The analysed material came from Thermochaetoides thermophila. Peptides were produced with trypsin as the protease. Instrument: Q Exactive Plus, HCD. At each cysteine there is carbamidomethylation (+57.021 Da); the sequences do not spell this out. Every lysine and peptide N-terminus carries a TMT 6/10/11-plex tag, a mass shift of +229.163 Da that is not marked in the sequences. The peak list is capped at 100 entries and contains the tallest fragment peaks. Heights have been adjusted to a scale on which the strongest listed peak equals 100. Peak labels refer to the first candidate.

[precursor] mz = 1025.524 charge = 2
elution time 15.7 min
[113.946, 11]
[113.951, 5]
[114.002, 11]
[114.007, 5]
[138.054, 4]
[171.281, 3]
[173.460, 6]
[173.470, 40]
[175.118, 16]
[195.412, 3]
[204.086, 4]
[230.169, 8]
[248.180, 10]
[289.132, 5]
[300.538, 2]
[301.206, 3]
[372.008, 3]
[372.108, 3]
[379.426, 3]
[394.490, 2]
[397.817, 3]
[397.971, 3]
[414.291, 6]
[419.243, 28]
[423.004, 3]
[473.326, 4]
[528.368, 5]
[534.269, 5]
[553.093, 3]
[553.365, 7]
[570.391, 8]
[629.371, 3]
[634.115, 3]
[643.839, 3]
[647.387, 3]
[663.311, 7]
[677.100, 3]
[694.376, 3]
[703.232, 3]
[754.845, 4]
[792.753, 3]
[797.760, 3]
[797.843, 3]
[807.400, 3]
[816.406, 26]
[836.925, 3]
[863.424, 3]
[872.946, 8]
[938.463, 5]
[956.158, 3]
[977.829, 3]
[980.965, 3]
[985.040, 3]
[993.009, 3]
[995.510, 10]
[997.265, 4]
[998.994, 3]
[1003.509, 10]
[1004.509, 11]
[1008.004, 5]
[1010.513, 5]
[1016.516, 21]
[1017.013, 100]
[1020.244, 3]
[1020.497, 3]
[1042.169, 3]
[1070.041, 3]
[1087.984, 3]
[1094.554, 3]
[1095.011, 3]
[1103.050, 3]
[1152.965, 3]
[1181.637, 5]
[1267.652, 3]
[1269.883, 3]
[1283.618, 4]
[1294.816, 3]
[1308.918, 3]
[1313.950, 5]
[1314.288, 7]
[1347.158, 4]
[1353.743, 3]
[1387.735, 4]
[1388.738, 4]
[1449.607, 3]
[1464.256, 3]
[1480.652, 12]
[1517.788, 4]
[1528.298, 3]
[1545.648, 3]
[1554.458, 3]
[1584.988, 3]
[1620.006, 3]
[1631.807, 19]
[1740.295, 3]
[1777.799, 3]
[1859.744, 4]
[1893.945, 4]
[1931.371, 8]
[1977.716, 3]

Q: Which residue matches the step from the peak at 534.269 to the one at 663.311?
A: A residue mass of 129.043, that of glutamate (E), matches the observed gap of 129.042.

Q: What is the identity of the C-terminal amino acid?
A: Arginine, written R.

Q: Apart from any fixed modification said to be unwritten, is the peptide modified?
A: Negative.

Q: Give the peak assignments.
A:
175.118	y1
230.169	tag ion
289.132	y2-NH3
301.206	b1
414.291	b2
419.243	y3
534.269	y4
553.365	b3-NH3
570.391	b3
663.311	y5
694.376	b12++
807.400	b14-H2O++
816.406	b14++
872.946	b15++
938.463	b16++
1016.516	precursor-H2O++
1017.013	precursor-NH3++
1387.735	b12
1388.738	b12 isotope
1480.652	y14
1631.807	b14

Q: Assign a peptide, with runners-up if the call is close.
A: AIRPSATSSSAEEDLMR
Assignment confidence: very strong, 99%
Alternatives: none in contention